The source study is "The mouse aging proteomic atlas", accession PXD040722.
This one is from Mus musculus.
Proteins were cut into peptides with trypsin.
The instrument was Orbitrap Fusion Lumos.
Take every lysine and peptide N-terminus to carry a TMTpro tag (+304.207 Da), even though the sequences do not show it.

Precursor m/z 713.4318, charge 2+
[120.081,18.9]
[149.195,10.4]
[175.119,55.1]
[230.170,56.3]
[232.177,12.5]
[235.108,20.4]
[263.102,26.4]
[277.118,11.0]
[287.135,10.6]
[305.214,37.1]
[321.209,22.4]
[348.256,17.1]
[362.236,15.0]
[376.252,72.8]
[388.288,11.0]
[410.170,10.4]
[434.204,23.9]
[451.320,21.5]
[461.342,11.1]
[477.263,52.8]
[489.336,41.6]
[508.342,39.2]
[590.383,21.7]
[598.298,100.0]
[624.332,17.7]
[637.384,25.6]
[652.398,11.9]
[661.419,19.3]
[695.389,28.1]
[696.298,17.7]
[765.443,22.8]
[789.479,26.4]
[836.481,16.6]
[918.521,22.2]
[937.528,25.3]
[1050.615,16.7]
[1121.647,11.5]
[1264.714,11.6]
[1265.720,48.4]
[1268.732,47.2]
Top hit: AITAQEGK (firm, 99%)
PTMs: only the fixed ones
Molecular formula: C50[13C]14H110N12[15N]4O19
Monoisotopic mass: 1424.8484 Da
Mass error: +0.4 ppm
Protein match: Spectrin alpha chain, erythrocytic 1 (Spta1, P08032)
Taxon: Mus musculus
Precursor neutral mass: 1424.849 Da
Residues whose order the peaks leave open: none
Assigned peaks:
- whole tag, 305.214
- a1, 348.256
- b1, 376.252
- y1, 451.320
- a2, 461.342
- b2, 489.336
- y2, 508.342
- b3, 590.383
- y3, 637.384
- b4, 661.419
- y4, 765.443
- b5, 789.479
- y5, 836.481
- b6, 918.521
- y6, 937.528
- y7, 1050.615